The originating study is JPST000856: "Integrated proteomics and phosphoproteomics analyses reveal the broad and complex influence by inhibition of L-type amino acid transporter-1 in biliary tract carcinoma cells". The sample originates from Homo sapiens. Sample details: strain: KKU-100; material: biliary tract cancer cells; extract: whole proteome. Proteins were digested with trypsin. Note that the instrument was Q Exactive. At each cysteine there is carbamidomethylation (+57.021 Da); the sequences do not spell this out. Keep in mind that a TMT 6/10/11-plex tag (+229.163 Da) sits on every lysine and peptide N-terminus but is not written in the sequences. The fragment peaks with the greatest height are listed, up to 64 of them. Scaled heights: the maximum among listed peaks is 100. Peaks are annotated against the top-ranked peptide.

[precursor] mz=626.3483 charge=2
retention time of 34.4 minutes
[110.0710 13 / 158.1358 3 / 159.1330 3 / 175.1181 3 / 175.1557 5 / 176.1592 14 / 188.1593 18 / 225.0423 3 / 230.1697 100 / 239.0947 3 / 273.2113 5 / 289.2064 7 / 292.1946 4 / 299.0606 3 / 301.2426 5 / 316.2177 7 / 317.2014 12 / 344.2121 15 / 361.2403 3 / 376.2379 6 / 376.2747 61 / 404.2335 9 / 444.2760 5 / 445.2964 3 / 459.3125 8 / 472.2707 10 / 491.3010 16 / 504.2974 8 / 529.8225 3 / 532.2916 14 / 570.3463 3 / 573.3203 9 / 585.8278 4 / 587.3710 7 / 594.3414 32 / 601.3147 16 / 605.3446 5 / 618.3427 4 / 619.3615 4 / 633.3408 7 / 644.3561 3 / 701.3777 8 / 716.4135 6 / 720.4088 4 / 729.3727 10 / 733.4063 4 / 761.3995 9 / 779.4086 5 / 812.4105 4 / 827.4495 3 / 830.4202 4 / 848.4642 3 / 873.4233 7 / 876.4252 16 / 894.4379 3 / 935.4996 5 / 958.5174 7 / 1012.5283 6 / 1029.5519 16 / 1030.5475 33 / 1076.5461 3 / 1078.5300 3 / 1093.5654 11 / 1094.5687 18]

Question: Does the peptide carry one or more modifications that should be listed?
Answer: Modified: yes (deamidation on N6).

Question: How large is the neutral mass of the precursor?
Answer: (m/z − 1.00728) × 2 = 1250.682 Da.

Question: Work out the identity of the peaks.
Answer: {"376.2747": "y1", "491.3010": "y2", "619.3615": "y3", "720.4088": "y4", "848.4642": "y5", "935.4996": "y6", "317.2014": "b1", "404.2335": "b2", "532.2916": "b3", "633.3408": "b4", "761.3995": "b5", "876.4252": "b6", "289.2064": "a1", "376.2379": "a2", "504.2974": "a3", "605.3446": "a4", "733.4063": "a5", "230.1697": "tag ion"}

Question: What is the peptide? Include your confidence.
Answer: SSQTQN(deam)K
Confidence: 0.99

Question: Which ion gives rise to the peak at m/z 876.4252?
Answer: That's b6 at m/z 876.4252, in other words the first 6 residues (SSQTQN), charge 1+.

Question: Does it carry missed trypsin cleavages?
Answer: Count: 0.

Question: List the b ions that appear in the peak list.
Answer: b1, b2, b3, b4, b5 and b6.

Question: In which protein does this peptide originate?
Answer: Protein SET (SET, Q01105), residues 183 to 189; number of other genes with the same peptide: 1.